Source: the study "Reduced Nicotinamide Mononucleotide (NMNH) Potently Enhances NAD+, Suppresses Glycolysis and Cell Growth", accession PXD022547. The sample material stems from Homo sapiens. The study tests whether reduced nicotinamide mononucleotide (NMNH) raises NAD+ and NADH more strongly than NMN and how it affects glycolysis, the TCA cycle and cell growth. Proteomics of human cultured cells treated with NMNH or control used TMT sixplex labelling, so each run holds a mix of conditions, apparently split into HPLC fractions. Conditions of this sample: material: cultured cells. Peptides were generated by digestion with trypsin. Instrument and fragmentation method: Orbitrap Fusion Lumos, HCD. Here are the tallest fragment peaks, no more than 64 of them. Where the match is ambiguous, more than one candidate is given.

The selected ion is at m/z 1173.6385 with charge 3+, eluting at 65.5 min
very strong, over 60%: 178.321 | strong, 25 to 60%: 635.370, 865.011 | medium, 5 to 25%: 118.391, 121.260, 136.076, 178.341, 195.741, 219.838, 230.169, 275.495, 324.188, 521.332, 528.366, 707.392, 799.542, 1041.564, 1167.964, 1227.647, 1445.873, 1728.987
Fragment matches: 799.542 = y5; 1445.873 = y11; 1728.987 = y14; 865.011 = y14²⁺; 521.332 = b2; 635.370 = b4; 1041.564 = b8; 1227.647 = b10; 1167.964 = precursor-NH3³⁺; 136.076 = imm Y; 230.169 = tag ion
Call: K(tmt)YGGPPPDSVYSGQQPSVGTEIFVGK(tmt)IPR
P(correct): 90%
Modified residues: a TMT 6/10/11-plex tag on K1 and a TMT 6/10/11-plex tag on K26 | Precursor mass error: -1.1 ppm | Share of listed intensity explained: 52% | Bond coverage: 7 of 28 | Protein: Heterogeneous nuclear ribonucleoprotein Q (SYNCRIP, O60506) | Residues: 143-171 | Taxon: Homo sapiens | Measured neutral mass: 3517.894 Da